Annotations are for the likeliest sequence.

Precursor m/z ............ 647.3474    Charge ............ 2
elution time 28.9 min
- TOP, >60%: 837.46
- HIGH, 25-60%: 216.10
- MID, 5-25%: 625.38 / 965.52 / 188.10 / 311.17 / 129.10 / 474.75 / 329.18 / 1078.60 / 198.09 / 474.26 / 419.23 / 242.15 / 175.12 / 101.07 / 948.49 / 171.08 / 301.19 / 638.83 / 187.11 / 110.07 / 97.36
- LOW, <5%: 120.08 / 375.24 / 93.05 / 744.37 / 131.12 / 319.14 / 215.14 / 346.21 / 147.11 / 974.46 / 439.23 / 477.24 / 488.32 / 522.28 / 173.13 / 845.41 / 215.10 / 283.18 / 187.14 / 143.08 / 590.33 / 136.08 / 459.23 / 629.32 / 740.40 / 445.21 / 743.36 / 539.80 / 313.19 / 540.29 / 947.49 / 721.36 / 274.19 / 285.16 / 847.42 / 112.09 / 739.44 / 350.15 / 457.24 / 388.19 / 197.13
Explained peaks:
y1+	175.12
y2+	274.19
y3+	375.24
y4+	488.32
y5+	625.38
y5++	313.19
y6+	740.40
y7+	837.46
y7++	419.23
y8+	965.52
y9+	1078.60
y9++	539.80
y10++	590.33
b2+	216.10
b3+	329.18
b4+	457.24
y8-NH3+	948.49
y8-H2O++	474.26
y8-NH3++	474.75
b2-H2O+	198.09
b3-H2O+	311.17
b4-H2O+	439.23
a2+	188.10
a3+	301.19
prec-NH3++	638.83
TL-CO internal	187.14
TL-H2O internal	197.13
TL internal	215.14
LQ internal	242.15
PDH internal	350.15
imm Q	101.07
imm H	110.07
imm R-NH3	112.09
Possible peptides: {"NTLQPDHLTVR": "confident"}
PTMs: none; Formula: C55H92N18O18; Calculated mass: 1292.6837 Da; Error: -2.7 ppm; Share of listed intensity explained: 79%; Backbone bonds with an ion: 10 of 10; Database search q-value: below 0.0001; Organism: Paracoccus denitrificans; Order not fixed by the main ion series: none

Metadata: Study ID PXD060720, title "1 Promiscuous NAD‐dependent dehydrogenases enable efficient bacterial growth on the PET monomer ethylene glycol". The sample was sourced from Paracoccus denitrificans SD1. Conditions of this sample: material: cells. The protease used was trypsin. For these measurements the instrument was Orbitrap Exploris 480 and fragmentation was done by HCD.